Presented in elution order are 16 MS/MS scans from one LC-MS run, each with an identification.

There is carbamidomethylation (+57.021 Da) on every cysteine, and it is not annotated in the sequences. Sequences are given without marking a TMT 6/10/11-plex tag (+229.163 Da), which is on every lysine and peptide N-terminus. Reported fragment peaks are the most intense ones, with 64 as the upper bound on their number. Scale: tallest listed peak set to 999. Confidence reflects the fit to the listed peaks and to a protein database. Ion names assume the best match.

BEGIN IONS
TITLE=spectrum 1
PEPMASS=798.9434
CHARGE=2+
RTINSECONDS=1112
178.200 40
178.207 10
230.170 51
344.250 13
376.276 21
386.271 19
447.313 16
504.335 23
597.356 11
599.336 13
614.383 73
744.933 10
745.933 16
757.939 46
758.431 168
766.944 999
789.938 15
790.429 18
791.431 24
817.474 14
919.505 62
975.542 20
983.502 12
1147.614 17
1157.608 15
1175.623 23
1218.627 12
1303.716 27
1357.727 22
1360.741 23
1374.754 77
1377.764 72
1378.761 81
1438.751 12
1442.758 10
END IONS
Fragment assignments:
- y1, 376.276
- y2, 447.313
- y8, 983.502
- b1, 386.271
- b3, 614.383
- b5, 758.431
- y8-CH4SO, 919.505
- y10-CH4SO, 1147.614
- b3-NH3, 597.356
- b10-CH4SO, 1157.608
- p-CH4SO++, 766.944
- p-H2O++, 789.938
- p-NH3++, 790.429
- intact tag, 230.170
Match: RLDSGSASM(ox)AK
Confidence in the match: very strong
Next best: none

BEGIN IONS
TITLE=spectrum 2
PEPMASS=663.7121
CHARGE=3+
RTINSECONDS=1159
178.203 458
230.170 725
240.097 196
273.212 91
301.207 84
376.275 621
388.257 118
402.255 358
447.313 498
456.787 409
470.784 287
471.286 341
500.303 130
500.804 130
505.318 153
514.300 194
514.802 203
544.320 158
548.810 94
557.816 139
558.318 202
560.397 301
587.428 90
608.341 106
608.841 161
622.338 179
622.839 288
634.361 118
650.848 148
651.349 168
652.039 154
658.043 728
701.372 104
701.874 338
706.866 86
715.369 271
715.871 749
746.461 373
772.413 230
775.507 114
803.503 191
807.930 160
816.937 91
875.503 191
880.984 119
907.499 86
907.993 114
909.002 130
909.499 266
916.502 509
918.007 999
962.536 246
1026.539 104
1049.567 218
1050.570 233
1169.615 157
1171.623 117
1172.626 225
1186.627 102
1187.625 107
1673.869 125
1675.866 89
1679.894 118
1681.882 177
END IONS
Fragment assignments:
- y1, 376.275
- y2, 447.313
- y3, 560.397
- y5, 746.461
- y6, 875.503
- y7, 962.536
- y8, 1049.567
- y9, 1186.627
- b1, 587.428
- b3, 803.503
- b3++, 402.255
- b4++, 470.784
- b5++, 514.300
- b6++, 557.816
- b7++, 622.338
- b8++, 650.848
- b9++, 715.369
- b6-H2O++, 548.810
- a3, 775.507
- p-NH3+++, 658.043
- intact tag, 230.170
- b4++ isotope, 471.286
- b5++ isotope, 514.802
- b8++ isotope, 651.349
- y8 isotope, 1050.570
- y9 isotope, 1187.625
Match: KSEHSSEGELAK
Confidence in the match: very strong
Next best: none

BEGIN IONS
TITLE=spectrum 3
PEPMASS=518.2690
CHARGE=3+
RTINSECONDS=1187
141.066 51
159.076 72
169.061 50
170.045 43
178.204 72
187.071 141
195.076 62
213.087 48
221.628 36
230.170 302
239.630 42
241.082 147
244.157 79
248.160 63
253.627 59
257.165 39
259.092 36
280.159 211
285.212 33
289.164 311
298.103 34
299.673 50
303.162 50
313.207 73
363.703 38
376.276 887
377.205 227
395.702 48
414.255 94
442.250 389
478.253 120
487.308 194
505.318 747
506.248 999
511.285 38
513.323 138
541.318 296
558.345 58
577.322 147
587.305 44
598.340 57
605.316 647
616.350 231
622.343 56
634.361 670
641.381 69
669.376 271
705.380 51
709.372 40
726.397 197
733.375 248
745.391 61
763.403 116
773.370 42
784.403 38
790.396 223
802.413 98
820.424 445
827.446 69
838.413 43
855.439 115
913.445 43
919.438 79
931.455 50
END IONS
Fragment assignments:
- y1, 376.276
- y2, 505.318
- y3, 634.361
- y4, 763.403
- y5, 820.424
- b1, 377.205
- b2, 506.248
- b3, 605.316
- b4, 733.375
- b5, 790.396
- b6, 919.438
- y2-H2O, 487.308
- y2-H2O++, 244.157
- y3-H2O, 616.350
- y4-H2O, 745.391
- y5-H2O, 802.413
- y6-NH3, 931.455
- b2-CH4SO, 442.250
- b3-CH4SO, 541.318
- b3-H2O, 587.305
- b4-CH4SO, 669.376
- b5-CH4SO, 726.397
- b5-NH3, 773.370
- b6-CH4SO, 855.439
- a2, 478.253
- a3, 577.322
- a4, 705.380
- internal GE-CO, 159.076
- internal GE-H2O, 169.061
- internal GE, 187.071
- internal EE-H2O, 241.082
- internal EE, 259.092
- intact tag, 230.170
Match: M(ox)EVQGEEEK
Confidence in the match: very strong
Next best: none

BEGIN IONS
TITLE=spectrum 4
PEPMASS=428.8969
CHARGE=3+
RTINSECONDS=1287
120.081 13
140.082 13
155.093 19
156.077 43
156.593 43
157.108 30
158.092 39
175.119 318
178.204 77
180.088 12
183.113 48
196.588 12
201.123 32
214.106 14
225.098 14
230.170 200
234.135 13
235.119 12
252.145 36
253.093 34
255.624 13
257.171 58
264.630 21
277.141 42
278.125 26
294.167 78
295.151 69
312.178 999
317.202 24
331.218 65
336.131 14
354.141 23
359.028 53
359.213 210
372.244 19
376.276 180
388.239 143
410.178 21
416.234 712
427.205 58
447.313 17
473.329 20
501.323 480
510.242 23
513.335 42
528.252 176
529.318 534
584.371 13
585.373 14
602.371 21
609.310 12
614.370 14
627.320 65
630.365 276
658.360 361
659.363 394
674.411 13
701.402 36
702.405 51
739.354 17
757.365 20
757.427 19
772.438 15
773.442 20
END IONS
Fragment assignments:
- y1, 175.119
- y2, 312.178
- y2++, 156.593
- y3, 427.205
- y3++, 214.106
- y4, 528.252
- y4++, 264.630
- y5, 627.320
- b1, 359.213
- b2, 416.234
- b3, 529.318
- b4, 658.360
- b5, 757.427
- y1-H2O, 157.108
- y1-NH3, 158.092
- y2-H2O, 294.167
- y2-NH3, 295.151
- y3-NH3, 410.178
- y4-H2O, 510.242
- y4-H2O++, 255.624
- y5-H2O, 609.310
- a1, 331.218
- a2, 388.239
- a3, 501.323
- internal VT-H2O, 183.113
- internal VT, 201.123
- internal DH-CO, 225.098
- internal DH, 253.093
- internal TDH-H2O, 336.131
- internal TDH, 354.141
- intact tag, 230.170
Match: EGLEVTDHR
Confidence in the match: very strong
Next best: none
Further peaks fit a co-eluting peptide: SALEAAHK, charge 3, m/z 428.93; its peaks: y1 376.276, y2 513.335, y3 584.371, b4 630.365, b5 701.402, b6 772.438

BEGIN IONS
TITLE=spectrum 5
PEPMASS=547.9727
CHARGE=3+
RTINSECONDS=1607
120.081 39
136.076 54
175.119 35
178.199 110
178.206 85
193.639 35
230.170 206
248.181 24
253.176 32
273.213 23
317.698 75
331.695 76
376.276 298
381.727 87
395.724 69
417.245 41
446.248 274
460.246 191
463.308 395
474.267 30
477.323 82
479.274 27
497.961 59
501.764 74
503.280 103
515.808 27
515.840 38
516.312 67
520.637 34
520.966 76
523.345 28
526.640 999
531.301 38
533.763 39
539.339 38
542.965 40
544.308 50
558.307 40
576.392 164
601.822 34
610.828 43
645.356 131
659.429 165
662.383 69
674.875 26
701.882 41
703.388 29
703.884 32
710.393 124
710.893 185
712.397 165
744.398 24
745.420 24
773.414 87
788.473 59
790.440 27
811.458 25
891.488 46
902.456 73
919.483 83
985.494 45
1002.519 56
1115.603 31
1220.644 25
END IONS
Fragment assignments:
- y1, 376.276
- y2, 463.308
- y3, 576.392
- b1++, 193.639
- b3, 662.383
- b3++, 331.695
- b4, 790.440
- b4++, 395.724
- b5, 919.483
- b5++, 460.246
- b6++, 533.763
- y4-CH4SO, 659.429
- y5-CH4SO, 788.473
- b2-NH3, 516.312
- b3-NH3, 645.356
- b4-NH3, 773.414
- b5-NH3, 902.456
- b6-CH4SO, 1002.519
- b7-CH4SO, 1115.603
- a5, 891.488
- p-CH4SO+++, 526.640
- imm(F), 120.081
- intact tag, 230.170
Match: RFEQEM(ox)LSK
Confidence in the match: very strong
Next best: none

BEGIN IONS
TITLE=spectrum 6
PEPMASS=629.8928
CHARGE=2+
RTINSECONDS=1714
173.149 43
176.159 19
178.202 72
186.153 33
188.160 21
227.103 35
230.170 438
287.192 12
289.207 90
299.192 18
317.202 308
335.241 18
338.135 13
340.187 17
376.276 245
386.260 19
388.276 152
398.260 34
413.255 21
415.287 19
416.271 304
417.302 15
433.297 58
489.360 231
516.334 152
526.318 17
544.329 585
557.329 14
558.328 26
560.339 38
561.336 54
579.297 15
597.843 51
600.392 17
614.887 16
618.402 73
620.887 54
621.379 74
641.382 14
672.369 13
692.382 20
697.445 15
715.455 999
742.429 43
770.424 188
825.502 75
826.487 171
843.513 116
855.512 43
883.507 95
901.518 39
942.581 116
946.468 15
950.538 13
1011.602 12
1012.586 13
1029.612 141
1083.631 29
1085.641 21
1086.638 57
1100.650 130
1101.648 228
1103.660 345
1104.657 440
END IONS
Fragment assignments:
- y1, 376.276
- y2, 489.360
- y3, 618.402
- y4, 715.455
- y5, 843.513
- y6, 942.581
- b1, 317.202
- b2, 416.271
- b3, 544.329
- b4, 641.382
- b5, 770.424
- b6, 883.507
- y3-H2O, 600.392
- y4-H2O, 697.445
- y5-H2O, 825.502
- y5-NH3, 826.487
- y5-H2O++, 413.255
- b2-H2O, 398.260
- b3-H2O, 526.318
- a1, 289.207
- a2, 388.276
- a3, 516.334
- a5, 742.429
- a6, 855.512
- p-H2O++, 620.887
- p-NH3++, 621.379
- internal PE, 227.103
- internal PEL, 340.187
- intact tag, 230.170
Match: SVQPELK
Confidence in the match: very strong
Next best: none

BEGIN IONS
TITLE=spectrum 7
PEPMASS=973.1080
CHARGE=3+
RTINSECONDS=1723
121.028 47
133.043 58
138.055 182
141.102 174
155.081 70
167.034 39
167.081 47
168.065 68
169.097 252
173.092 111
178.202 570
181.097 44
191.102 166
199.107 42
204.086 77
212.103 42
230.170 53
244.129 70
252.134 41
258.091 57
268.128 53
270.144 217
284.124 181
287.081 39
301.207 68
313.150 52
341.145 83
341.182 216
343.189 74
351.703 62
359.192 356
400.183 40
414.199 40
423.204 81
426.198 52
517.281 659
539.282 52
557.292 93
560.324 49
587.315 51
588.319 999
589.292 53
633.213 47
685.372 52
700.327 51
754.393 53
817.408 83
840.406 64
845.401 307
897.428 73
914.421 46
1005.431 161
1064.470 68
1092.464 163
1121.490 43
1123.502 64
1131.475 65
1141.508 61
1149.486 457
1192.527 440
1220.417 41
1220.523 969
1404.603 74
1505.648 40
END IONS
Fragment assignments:
- y2, 191.102
- y4, 359.192
- y6, 557.292
- y9, 840.406
- y10, 897.428
- b1, 301.207
- b3, 517.281
- b4, 588.319
- b5, 685.372
- b6, 845.401
- b7, 1005.431
- b8, 1092.464
- b9, 1149.486
- b10, 1220.523
- b12, 1404.603
- b13, 1505.648
- y2-H2O, 173.092
- y3-H2O, 244.129
- y4-H2O, 341.182
- y6-H2O, 539.282
- b9-H2O, 1131.475
- a4, 560.324
- a6, 817.408
- a8, 1064.470
- a9, 1121.490
- a10, 1192.527
- internal AP-CO, 141.102
- internal GP, 155.081
- internal AP, 169.097
- internal PT-H2O, 181.097
- internal PT, 199.107
- internal GPG, 212.103
- internal TPA-H2O, 252.134
- internal PC, 258.091
- internal TPA, 270.144
- internal DAP, 284.124
- internal SGAP, 313.150
- internal GPGE, 341.145
- internal PCCSGA, 633.213
- imm(C(cam)), 133.043
- intact tag, 230.170
Match: ATDAPCCSGAPSTGTAGQTGPGEPTPATA
Confidence in the match: very strong
Next best: none

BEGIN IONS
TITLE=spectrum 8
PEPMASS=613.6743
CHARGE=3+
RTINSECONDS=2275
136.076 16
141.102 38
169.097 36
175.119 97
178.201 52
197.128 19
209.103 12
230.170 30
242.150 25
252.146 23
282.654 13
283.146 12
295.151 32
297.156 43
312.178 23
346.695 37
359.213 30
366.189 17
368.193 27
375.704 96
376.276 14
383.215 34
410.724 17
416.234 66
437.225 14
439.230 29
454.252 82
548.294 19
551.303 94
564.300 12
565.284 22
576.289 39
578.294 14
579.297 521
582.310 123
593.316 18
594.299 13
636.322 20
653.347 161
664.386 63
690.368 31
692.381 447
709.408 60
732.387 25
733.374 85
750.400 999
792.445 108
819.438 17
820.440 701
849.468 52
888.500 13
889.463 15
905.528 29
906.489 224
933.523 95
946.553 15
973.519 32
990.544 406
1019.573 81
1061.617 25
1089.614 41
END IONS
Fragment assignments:
- y1, 175.119
- y2, 312.178
- y3, 383.215
- y4, 454.252
- y5, 582.310
- y6, 653.347
- y7, 750.400
- y7++, 375.704
- y8, 849.468
- y9, 906.489
- y10, 1019.573
- b1, 359.213
- b2, 416.234
- b3, 579.297
- b4, 692.381
- b5, 820.440
- b6, 933.523
- b7, 990.544
- b8, 1089.614
- y2-NH3, 295.151
- y3-NH3, 366.189
- y4-NH3, 437.225
- y5-NH3, 565.284
- y5-NH3++, 283.146
- y6-NH3, 636.322
- y7-NH3, 733.374
- y9-NH3, 889.463
- y14-NH3++, 732.387
- b7-NH3, 973.519
- a3, 551.303
- a4, 664.386
- a5, 792.445
- a6, 905.528
- a8, 1061.617
- internal PA-CO, 141.102
- internal PA, 169.097
- internal VP, 197.128
- internal AH, 209.103
- internal LQ, 242.150
- internal PAQ, 297.156
- internal PAQA, 368.193
- internal PAQAA, 439.230
- internal PAQAAH, 576.289
- imm(Y), 136.076
- intact tag, 230.170
Match: EGYLQIGVPAQAAHR
Confidence in the match: very strong
Next best: none

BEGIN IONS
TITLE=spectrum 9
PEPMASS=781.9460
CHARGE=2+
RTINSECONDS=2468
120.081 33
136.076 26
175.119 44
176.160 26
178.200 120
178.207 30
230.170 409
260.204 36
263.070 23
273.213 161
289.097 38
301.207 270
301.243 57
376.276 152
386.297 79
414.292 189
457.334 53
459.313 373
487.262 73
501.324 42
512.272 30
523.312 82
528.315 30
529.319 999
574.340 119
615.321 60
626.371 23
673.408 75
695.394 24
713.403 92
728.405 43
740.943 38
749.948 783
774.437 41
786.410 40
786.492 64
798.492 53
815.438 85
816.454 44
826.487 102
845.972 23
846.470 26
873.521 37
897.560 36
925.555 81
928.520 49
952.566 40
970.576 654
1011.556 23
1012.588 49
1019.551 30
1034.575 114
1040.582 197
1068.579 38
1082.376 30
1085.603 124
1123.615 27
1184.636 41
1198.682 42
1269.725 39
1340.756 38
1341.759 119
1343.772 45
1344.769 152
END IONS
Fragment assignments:
- y1, 376.276
- y2, 523.312
- y7, 1034.575
- b1, 301.207
- b2, 414.292
- b3, 529.319
- b4, 626.371
- b5, 713.403
- b6, 826.487
- b7, 925.555
- b8, 1040.582
- y2-CH4SO, 459.313
- y3-CH4SO, 574.340
- y4-CH4SO, 673.408
- y5-CH4SO, 786.492
- y6-CH4SO, 873.521
- y7-CH4SO, 970.576
- y8-CH4SO, 1085.603
- y9-CH4SO, 1198.682
- b5-H2O, 695.394
- b9-CH4SO, 1123.615
- a1, 273.213
- a2, 386.297
- a3, 501.324
- a6, 798.492
- a7, 897.560
- a8, 1012.588
- p-CH4SO++, 749.948
- internal PSLVD, 512.272
- intact tag, 230.170
Match: AIDPSLVDM(ox)K
Confidence in the match: very strong
Next best: none

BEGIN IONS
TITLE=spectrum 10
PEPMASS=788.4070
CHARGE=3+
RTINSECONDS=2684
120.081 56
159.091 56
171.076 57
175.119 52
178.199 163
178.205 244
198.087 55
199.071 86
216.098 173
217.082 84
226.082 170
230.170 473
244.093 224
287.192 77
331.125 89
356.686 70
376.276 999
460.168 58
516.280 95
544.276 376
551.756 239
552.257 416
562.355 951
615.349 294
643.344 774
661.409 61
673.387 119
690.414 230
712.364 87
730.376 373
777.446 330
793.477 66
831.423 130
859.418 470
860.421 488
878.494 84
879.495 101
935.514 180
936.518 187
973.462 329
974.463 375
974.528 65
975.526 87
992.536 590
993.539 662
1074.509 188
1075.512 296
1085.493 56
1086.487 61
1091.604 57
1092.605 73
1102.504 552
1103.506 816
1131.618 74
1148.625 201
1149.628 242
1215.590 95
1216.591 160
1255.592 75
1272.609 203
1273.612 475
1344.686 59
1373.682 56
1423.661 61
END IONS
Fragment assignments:
- y1, 376.276
- y2, 562.355
- y3, 690.414
- y4, 777.446
- y5, 878.494
- y6, 935.514
- y7, 992.536
- y8, 1091.604
- y9, 1148.625
- b1, 287.192
- b3, 544.276
- b4, 643.344
- b5, 730.376
- b6, 859.418
- b7, 973.462
- b8, 1102.504
- b9, 1215.590
- b10, 1272.609
- y3-NH3, 673.387
- y7-H2O, 974.528
- b5-H2O, 712.364
- b10-NH3, 1255.592
- a3, 516.280
- a4, 615.349
- a6, 831.423
- a8, 1074.509
- internal SQ-H2O, 198.087
- internal SE-H2O, 199.071
- internal SQ, 216.098
- internal SE, 217.082
- internal EN-H2O, 226.082
- internal EN, 244.093
- internal SEN, 331.125
- internal SENE, 460.168
- imm(W), 159.091
- intact tag, 230.170
- b6 isotope, 860.421
- y6 isotope, 936.518
- b7 isotope, 974.463
- y7 isotope, 993.539
- y8 isotope, 1092.605
- y9 isotope, 1149.628
Match: GPCVSENELGVGGTSQWK
Confidence in the match: very strong
Next best: none

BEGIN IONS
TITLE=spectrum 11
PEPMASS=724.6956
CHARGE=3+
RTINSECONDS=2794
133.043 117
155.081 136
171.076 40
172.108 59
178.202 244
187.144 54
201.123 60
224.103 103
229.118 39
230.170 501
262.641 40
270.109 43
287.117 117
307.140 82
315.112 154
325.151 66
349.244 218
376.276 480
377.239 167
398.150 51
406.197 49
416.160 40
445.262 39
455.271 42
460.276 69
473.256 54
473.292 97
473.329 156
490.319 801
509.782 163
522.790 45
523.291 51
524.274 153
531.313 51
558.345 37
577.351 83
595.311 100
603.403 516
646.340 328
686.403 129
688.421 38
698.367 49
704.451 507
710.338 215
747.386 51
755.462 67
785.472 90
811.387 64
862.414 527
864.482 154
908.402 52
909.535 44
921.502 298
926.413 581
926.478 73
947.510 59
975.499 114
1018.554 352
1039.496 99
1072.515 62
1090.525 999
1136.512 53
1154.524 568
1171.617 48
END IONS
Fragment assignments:
- y1, 376.276
- y2, 490.319
- y3, 603.403
- y4, 704.451
- y5, 864.482
- y6, 921.502
- y7, 1018.554
- y7++, 509.782
- b1, 377.239
- b2, 524.274
- b3, 595.311
- b4, 710.338
- b5, 811.387
- b6, 926.413
- b7, 1039.496
- b8, 1154.524
- y2-NH3, 473.292
- b2-CH4SO, 460.276
- b3-CH4SO, 531.313
- b4-CH4SO, 646.340
- b5-CH4SO, 747.386
- b6-CH4SO, 862.414
- b6-H2O, 908.402
- b7-CH4SO, 975.499
- b8-CH4SO, 1090.525
- b8-H2O, 1136.512
- a1, 349.244
- internal PG, 155.081
- internal DL-CO, 201.123
- internal DL, 229.118
- internal DPG, 270.109
- internal PGC, 315.112
- internal PGCT, 416.160
- imm(C(cam)), 133.043
- intact tag, 230.170
Match: FM(ox)ADTDLDPGCTLNK
Confidence in the match: very strong
Next best: none

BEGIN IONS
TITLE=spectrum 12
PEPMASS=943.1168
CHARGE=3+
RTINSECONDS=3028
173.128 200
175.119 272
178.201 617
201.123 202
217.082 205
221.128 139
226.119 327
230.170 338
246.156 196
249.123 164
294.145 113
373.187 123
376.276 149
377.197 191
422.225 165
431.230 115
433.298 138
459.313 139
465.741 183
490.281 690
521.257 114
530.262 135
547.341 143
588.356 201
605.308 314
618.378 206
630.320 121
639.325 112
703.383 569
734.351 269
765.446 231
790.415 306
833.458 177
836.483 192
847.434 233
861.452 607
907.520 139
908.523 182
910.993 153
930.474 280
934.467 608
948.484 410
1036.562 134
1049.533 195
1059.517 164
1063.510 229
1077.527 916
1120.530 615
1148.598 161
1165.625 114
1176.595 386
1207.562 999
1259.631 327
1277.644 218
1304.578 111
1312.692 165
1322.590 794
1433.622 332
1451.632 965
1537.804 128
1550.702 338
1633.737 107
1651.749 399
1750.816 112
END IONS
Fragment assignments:
- y1, 376.276
- b4, 588.356
- b5, 703.383
- b6, 790.415
- b7, 861.452
- b8, 948.484
- b8-H2O, 930.474
- a7, 833.458
- intact tag, 230.170
Match: ASSIDSASNTELQTHDM(ox)SSDEK
Confidence in the match: strong
Next best: none

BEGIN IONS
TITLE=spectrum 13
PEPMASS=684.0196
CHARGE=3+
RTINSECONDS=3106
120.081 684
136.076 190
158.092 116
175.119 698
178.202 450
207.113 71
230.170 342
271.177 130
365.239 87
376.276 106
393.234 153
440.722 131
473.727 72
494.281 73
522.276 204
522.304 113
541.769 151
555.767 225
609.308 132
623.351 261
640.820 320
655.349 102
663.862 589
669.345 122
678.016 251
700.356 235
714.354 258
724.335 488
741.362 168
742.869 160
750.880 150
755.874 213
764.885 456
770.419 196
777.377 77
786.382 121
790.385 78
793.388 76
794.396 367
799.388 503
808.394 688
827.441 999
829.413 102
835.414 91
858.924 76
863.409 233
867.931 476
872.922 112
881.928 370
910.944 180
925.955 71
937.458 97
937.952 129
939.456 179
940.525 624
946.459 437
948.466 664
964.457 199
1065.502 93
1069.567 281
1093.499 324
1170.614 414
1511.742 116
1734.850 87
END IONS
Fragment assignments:
- y1, 175.119
- y4, 522.304
- y5, 623.351
- y6, 770.419
- y7, 827.441
- y8, 940.525
- y9, 1069.567
- y10, 1170.614
- y11++, 663.862
- y14++, 829.413
- b1, 393.234
- b2, 522.276
- b3, 609.308
- b4, 724.335
- b5++, 440.722
- b7++, 555.767
- b9++, 640.820
- b10++, 714.354
- b11++, 764.885
- b12++, 808.394
- b13++, 881.928
- y1-NH3, 158.092
- y2-NH3, 271.177
- y11-NH3++, 655.349
- b5-NH3, 863.409
- b6-NH3, 964.457
- b7-NH3, 1093.499
- b11-H2O++, 755.874
- b12-H2O++, 799.388
- b13-H2O++, 872.922
- a1, 365.239
- a2, 494.281
- p-H2O+++, 678.016
- imm(F), 120.081
- imm(Y), 136.076
- intact tag, 230.170
Match: YESDRTELGFTSFIR
Confidence in the match: very strong
Next best: none

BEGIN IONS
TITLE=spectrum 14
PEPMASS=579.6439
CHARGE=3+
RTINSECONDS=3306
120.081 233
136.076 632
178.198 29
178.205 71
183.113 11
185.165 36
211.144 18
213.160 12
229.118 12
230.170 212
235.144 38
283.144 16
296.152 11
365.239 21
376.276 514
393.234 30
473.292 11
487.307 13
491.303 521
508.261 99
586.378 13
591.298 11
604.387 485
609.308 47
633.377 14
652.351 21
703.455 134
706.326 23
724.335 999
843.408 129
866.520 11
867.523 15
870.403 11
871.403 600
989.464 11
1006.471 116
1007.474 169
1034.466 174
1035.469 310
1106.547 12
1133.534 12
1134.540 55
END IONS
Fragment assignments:
- y1, 376.276
- y2, 491.303
- y3, 604.387
- y4, 703.455
- y5, 866.520
- b1, 393.234
- b2, 508.261
- b3, 609.308
- b4, 724.335
- b5, 871.403
- b6, 1034.466
- b7, 1133.534
- y2-H2O, 473.292
- y3-H2O, 586.378
- b3-H2O, 591.298
- b4-H2O, 706.326
- a1, 365.239
- a5, 843.408
- a6, 1006.471
- internal VL-CO, 185.165
- internal VL, 213.160
- internal LD, 229.118
- imm(F), 120.081
- imm(Y), 136.076
- intact tag, 230.170
Match: YDTDFYVLDK
Confidence in the match: very strong
Next best: none

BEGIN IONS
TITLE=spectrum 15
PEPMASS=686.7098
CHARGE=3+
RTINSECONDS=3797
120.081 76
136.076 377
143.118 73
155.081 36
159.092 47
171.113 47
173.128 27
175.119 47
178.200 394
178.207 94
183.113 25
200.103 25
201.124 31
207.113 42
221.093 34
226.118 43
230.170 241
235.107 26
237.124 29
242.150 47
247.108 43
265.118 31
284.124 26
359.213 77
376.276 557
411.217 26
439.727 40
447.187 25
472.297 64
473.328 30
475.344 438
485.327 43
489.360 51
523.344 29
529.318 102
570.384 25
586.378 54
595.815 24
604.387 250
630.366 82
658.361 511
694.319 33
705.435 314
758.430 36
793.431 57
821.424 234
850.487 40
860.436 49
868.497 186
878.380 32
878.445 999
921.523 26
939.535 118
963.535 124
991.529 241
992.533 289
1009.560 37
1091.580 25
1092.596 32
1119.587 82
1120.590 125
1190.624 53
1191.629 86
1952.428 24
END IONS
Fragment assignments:
- y1, 376.276
- y2, 475.344
- y3, 604.387
- y4, 705.435
- y5, 868.497
- y6, 939.535
- b1, 359.213
- b2, 472.297
- b3, 529.318
- b4, 658.361
- b5, 821.424
- b6, 878.445
- b7, 991.529
- b8, 1119.587
- b9, 1190.624
- y3-H2O, 586.378
- y5-H2O, 850.487
- y6-H2O, 921.523
- b6-H2O, 860.436
- a4, 630.366
- a5, 793.431
- a7, 963.535
- internal LG-CO, 143.118
- internal LG, 171.113
- internal QA, 200.103
- internal AY-CO, 207.113
- internal YG, 221.093
- internal AY, 235.107
- internal YT-CO, 237.124
- internal LQ, 242.150
- internal YT-H2O, 247.108
- internal YT, 265.118
- imm(Y), 136.076
- intact tag, 230.170
- b7 isotope, 992.533
Match: ELGEYGLQAYTEVK
Confidence in the match: very strong
Next best: none

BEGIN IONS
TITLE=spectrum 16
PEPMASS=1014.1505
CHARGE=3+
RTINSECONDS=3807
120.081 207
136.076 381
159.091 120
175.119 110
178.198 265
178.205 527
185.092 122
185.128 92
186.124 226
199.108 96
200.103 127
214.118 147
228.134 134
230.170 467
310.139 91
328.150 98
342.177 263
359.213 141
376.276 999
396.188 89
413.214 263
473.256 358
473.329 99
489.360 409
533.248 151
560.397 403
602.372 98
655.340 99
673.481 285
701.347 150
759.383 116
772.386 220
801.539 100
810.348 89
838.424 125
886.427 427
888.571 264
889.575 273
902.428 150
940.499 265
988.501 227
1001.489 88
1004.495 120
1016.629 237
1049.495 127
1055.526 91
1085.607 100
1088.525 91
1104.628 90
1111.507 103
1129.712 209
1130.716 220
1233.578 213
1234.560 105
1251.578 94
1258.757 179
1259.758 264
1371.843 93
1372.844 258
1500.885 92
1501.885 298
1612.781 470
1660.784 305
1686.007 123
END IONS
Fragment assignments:
- y1, 175.119
- y8, 988.501
- b1, 359.213
- b2, 473.256
- b4, 701.347
- b5, 772.386
- b6, 886.427
- b7, 1049.495
- b9, 1251.578
- y4-NH3, 533.248
- y14-CH4SO, 1612.781
- b9-H2O, 1233.578
- b9-NH3, 1234.560
- internal PTE-H2O, 310.139
- internal PTE, 328.150
- imm(F), 120.081
- imm(Y), 136.076
- intact tag, 230.170
Match: ENPMANYTTIPTEVM(ox)DHTISPFMR
Confidence in the match: strong
Next best: ENPMANYTTIPTEVMDHTISPFM(ox)R, very weak

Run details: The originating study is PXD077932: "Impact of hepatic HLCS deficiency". Derived from Mus musculus. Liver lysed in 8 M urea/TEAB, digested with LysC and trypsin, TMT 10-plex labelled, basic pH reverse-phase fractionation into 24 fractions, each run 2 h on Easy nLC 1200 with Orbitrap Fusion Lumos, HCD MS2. Sample conditions: run type: fraction series; material: liver; genotype: Hlcs floxed; time: 24 h fasted; tmt mix: eGFP-injected control and iCre-injected Hlcs liver knockout; fraction: 2. The peptides result from digestion with trypsin. Mass spectrometer Orbitrap Fusion Lumos, fragmentation HCD.